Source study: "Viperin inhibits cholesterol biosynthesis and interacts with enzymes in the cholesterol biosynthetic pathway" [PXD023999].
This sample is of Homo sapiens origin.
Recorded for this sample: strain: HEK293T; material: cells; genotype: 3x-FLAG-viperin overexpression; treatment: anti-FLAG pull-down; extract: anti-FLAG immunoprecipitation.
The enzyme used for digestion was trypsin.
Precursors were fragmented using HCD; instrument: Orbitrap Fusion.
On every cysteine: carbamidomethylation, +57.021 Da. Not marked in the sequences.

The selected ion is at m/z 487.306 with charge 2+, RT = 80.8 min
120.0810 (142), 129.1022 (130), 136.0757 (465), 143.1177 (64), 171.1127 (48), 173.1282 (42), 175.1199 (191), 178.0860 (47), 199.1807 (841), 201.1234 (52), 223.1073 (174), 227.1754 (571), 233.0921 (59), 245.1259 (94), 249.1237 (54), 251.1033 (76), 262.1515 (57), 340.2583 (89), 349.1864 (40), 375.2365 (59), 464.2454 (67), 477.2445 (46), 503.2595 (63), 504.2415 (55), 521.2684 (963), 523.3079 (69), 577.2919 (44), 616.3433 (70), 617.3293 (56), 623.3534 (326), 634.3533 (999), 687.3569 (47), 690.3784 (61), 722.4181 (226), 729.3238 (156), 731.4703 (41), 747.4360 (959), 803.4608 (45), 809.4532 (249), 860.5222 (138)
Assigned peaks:
y1 +R 175.1199
y2 +S 262.1515
y4 +TT 464.2454
y5 +G 521.2684
y6 +I 634.3533
y7 +I 747.4360
y8 +L 860.5222
b2 +LL 227.1754
b3 +I 340.2583
y2-NH3 245.1259
y5-H2O 503.2595
y5-NH3 504.2415
y6-H2O 616.3433
y6-NH3 617.3293
a2 199.1807
internal-IG-CO 143.1177
internal-IG 171.1127
Putative IDs: {"LLIIGTTSR": "very strong"}
PTMs: none
Calculated monoisotopic mass: 972.5968 Da
Share of listed intensity explained: 67%
Bond coverage: 7 of 8
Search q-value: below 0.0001
Species: Homo sapiens
Precursor neutral mass: 972.597 Da
Order taken from the database: none